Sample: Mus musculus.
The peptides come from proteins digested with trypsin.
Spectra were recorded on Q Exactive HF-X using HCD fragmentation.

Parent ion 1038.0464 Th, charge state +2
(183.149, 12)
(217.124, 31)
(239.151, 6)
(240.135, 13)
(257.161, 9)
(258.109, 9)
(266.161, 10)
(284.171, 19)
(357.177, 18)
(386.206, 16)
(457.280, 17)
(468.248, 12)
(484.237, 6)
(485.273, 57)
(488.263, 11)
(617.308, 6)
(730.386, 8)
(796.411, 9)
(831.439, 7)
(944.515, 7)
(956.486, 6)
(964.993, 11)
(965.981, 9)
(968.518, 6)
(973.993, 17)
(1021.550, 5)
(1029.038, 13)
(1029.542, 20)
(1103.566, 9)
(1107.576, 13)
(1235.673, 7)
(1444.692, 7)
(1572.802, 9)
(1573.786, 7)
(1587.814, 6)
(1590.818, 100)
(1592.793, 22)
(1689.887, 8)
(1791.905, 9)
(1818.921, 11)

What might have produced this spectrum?
#1 KQEVPEEKYLTLEGFHK (99%)

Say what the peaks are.
y13 1590.818
b4 485.273
precursor-NH3(2+) 1029.542
y2 284.171
internal QEV 357.177
y16(2+) 973.993
a4 457.280
b3 386.206
y9 1107.576
precursor-H2O(2+) 1029.038
b2-NH3 240.135
b4-NH3 468.248
b16(2+) 964.993
y4 488.263
y15 1818.921
y2-H2O 266.161
internal QE 258.109
b2 257.161
y13-H2O 1572.802
b15 1791.905
y6 730.386
y14 1689.887
y7 831.439
y13-NH3 1573.786
y10 1235.673
y8 944.515
b16-NH3(2+) 956.486
internal PEEK 484.237
y5 617.308
b13 1587.814
b2-H2O 239.151
b8 968.518

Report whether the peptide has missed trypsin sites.
missed=2; after K1 and K8.